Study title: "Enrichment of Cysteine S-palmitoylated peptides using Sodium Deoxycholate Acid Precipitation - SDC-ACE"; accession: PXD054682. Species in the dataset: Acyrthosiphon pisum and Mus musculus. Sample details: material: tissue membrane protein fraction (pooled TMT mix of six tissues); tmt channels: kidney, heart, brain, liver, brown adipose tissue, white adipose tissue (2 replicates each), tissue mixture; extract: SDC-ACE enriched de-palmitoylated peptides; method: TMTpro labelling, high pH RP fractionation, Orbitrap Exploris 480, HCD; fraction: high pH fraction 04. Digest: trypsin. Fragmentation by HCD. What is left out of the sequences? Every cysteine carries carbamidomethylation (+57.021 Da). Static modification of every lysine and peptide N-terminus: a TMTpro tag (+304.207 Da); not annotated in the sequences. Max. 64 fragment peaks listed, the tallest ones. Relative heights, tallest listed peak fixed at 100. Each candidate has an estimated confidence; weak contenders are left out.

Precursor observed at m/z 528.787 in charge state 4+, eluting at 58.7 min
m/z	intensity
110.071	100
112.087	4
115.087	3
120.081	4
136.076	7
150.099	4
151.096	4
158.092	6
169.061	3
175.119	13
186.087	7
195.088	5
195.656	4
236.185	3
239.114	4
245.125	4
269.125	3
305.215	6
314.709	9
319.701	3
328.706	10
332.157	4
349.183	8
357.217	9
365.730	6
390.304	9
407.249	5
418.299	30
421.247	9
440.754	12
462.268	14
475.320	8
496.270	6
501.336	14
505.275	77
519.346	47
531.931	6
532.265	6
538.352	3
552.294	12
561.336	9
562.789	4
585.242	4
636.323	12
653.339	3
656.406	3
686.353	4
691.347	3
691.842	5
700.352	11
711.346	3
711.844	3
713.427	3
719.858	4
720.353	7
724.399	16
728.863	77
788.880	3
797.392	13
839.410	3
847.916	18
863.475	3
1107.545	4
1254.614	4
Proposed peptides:
- ITHGQFDERYVLSSR, high, 99%
PTMs: only the fixed ones
Matched intensity: 90%
Cleavages seen: 13 of 14
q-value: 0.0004
Protein match: Creatine kinase S-type, mitochondrial (Ckmt2, Q6P8J7)
Position in protein: 150-164
Organism: Mus musculus
Precursor neutral mass: 2111.119 Da
Order not shown by the fragments: none
Explained peaks: Imm-H 110.071; y12 2+ 728.863; y8 2+ 505.275; b2 519.346; b1 418.299; y14 2+ 847.916; y6 724.399; b2-H2O 501.336; y4 462.268; y13 2+ 797.392; y1 175.119; y7 2+ 440.754; b7 2+ 552.294; y10 2+ 636.323; y11 2+ 700.352; b3 2+ 328.706; a1 390.304; y5 561.336; b4 2+ 357.217; b5 2+ 421.247; y3 349.183; int GQ 186.087; y12-NH3 2+ 720.353; Imm-Y 136.076; y13 3+ 13C 532.265; y8-H2O 2+ 496.270; y1-NH3 158.092; cleaved tag 305.215; y13 3+ 531.931; int HG 195.088; y11-NH3 2+ 691.842; y10-NH3 1254.614; y2-NH3 245.125; y12-H2O 2+ 719.858; Imm-F 120.081; int TH 239.114; y9-NH3 1107.545; Imm-R-NH3 112.087; y9 2+ 562.789; b9-NH3 2+ 686.353; y3-NH3 332.157; b3 656.406; b3-H2O 2+ 319.701; y11-H2O 2+ 691.347; b4 713.427; y14-NH3 2+ 839.410; y13-NH3 2+ 788.880; y7-NH3 863.475